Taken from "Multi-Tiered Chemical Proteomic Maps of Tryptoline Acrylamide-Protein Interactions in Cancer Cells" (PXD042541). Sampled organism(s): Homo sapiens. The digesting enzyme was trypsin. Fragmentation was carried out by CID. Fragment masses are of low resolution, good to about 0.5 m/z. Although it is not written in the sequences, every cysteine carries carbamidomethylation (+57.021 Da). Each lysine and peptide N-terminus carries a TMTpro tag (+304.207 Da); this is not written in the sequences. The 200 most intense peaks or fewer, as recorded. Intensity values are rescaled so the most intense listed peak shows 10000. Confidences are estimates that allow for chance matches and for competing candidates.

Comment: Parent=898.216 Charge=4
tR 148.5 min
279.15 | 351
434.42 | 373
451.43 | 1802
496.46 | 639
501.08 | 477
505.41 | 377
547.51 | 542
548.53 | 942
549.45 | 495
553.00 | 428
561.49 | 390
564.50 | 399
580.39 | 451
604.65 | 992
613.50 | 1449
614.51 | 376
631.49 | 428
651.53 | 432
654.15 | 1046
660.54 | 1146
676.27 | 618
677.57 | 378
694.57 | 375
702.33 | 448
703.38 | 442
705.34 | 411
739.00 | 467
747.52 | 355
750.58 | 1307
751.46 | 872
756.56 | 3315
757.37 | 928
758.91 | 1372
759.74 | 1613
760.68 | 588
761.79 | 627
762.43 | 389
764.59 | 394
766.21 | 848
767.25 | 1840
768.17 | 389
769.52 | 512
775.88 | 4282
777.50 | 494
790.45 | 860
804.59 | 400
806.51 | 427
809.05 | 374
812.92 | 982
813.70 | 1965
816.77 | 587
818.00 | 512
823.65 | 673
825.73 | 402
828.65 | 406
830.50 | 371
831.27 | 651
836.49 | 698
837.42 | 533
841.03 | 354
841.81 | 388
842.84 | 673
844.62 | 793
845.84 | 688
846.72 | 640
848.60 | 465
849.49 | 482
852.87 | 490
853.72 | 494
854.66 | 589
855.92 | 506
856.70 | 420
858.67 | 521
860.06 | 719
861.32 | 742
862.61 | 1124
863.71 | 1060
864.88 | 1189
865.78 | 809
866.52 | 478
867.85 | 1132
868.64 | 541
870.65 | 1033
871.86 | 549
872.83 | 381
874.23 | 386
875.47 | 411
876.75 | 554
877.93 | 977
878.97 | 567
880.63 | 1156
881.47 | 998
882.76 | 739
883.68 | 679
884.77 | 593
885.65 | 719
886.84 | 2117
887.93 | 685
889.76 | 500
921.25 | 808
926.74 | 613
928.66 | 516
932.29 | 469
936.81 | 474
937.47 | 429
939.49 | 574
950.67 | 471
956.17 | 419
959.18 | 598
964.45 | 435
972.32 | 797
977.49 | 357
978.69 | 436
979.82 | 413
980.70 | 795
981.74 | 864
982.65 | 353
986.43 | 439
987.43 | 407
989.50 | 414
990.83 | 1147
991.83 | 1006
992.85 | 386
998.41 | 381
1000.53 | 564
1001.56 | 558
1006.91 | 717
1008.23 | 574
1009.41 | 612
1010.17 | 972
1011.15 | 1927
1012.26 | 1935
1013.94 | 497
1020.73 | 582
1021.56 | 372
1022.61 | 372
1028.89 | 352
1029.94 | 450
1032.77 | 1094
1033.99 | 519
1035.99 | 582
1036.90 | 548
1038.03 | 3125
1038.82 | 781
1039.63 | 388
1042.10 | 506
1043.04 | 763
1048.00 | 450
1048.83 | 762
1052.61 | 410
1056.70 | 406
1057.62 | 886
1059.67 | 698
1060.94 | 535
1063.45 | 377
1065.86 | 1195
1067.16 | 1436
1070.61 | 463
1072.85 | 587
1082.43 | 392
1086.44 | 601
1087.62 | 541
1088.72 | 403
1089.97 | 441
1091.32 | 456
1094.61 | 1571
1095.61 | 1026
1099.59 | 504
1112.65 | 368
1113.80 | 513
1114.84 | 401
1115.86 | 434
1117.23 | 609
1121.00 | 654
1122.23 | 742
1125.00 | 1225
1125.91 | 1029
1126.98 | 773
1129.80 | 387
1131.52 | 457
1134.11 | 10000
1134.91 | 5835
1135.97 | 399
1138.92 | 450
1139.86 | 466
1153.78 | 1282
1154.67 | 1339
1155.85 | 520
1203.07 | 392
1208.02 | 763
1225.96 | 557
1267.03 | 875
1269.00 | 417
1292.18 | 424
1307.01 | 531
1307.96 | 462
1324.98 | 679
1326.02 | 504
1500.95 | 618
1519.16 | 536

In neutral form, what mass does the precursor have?
First m/z − 1.00728, then × 4: 3588.835 Da.

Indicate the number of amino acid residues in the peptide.
A total of 29 residues.

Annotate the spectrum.
* 790.45 = y7
* 990.83 = y9 +SL
* 1153.78 = y10 +Y
* 1267.03 = y11 +L
* 434.42 = b1 +E
* 547.51 = b2 +L
* 660.54 = b3 +L
* 862.61 = b5 +DS
* 1225.96 = b8 +FDT
* 1324.98 = b9 +V
* 867.85 = b20(3+)
* 981.74 = a6
* 775.88 = b4 or b18(3+)
* 1125.00 = b7 or y20-H2O(2+)
* 1326.02 = b9 iso1

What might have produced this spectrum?
ELLDSFDTVPGHLTEDLHLYSLNDLTATR, very strong

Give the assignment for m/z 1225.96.
The m/z 1225.96 peak is b8, meaning the first 8 residues (ELLDSFDT), charge 1+.

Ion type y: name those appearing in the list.
y7, y9, y10 and y11.

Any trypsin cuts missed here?
No missed cleavages.